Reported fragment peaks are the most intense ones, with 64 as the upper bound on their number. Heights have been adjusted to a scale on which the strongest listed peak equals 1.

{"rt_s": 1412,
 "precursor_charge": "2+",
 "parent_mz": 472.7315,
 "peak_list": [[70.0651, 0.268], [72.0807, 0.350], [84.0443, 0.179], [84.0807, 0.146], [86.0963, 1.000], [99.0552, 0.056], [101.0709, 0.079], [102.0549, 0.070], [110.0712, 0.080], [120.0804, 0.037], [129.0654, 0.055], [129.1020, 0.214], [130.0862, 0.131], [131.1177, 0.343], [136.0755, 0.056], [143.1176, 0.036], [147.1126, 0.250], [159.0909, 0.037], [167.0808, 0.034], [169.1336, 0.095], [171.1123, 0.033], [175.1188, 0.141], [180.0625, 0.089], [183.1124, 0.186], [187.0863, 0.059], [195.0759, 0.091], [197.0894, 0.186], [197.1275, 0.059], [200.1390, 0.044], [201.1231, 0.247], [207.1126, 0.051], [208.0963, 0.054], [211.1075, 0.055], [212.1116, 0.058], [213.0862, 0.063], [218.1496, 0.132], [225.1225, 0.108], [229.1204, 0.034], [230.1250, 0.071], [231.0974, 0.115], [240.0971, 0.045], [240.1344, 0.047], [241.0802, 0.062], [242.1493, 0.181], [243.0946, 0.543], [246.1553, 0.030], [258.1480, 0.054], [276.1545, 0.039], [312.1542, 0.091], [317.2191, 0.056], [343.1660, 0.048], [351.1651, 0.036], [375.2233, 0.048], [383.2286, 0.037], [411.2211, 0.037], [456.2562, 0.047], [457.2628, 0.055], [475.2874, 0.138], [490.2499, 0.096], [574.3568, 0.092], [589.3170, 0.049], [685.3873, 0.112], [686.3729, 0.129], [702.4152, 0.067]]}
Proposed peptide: EEPVDVEK
ID confidence: almost certain, 99%
Modified residues: none
Formula: C40H65N9O17
Peak labels: {"70.0651": "Imm-P", "72.0807": "Imm-V", "84.0443": "Imm-E-H2O", "84.0807": "Imm-K-NH3", "102.0549": "a1", "129.1020": "y1-H2O", "130.0862": "y1-NH3", "147.1126": "y1", "231.0974": "a2", "241.0802": "b2-H2O", "276.1545": "y2", "312.1542": "int PVD", "375.2233": "y3", "411.2211": "int PVDV", "490.2499": "y4", "589.3170": "y5", "686.3729": "y6"}
Looks chimeric with: LQQVGTVAK (2+, m/z 472.28): y2 218.1496, b2 242.1493, y3 317.2191, y5 475.2874, y6 574.3568, y7 702.4152

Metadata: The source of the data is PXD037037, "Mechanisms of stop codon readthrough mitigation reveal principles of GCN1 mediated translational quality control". Species in the dataset: Caenorhabditis elegans and Homo sapiens. The proteins had been digested by trypsin. Note that the data were acquired on Q Exactive HF with HCD fragmentation.